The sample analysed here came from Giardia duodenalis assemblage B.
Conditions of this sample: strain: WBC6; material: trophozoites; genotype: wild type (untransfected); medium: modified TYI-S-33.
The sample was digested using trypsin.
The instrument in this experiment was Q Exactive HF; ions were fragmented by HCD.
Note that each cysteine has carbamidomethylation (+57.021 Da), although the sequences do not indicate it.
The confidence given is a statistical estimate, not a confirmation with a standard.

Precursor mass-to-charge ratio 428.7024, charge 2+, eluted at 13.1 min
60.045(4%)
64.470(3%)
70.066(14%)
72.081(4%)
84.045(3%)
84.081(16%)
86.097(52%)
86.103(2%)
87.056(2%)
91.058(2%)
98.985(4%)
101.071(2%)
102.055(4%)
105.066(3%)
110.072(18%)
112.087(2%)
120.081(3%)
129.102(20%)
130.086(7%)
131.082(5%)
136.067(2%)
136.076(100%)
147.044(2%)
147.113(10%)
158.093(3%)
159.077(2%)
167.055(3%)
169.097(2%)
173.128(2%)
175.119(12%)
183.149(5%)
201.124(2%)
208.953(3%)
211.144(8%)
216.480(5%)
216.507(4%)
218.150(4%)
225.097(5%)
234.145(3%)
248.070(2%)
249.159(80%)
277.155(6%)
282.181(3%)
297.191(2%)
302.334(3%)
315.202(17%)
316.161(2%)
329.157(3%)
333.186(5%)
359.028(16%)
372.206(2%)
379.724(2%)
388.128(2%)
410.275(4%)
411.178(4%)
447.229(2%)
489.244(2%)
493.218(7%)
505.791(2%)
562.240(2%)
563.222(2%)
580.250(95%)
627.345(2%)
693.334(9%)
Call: YISCSAR
Posterior probability: 99%
Modifications: only the fixed ones
Calculated mass: 855.3909 Da
Share of listed intensity explained: 64%
Bond coverage: 5 of 6
From protein: Rac/Rho-like protein/ Small GTPase (QR46_0137, A0A132P0F4)
Location: 167-173
Taxon: Giardia duodenalis
Precursor neutral mass: 855.390 Da
Order not fixed by the main ion series: S5-A6
Annotated peaks:
ion	m/z
immonium Y	136.076
y5	580.250
a2	249.159
immonium L/I	86.097
y1	175.119
y6	693.334
y4	493.218
b2	277.155
y3	333.186
SA-CO internal	131.082
immonium S	60.045
y1-NH3	158.093
SC internal	248.070
y3-NH3	316.161
immonium R-NH3	112.087
IS-CO internal	173.128
y5-NH3	563.222
y5-H2O	562.240
IS internal	201.124
SA internal	159.077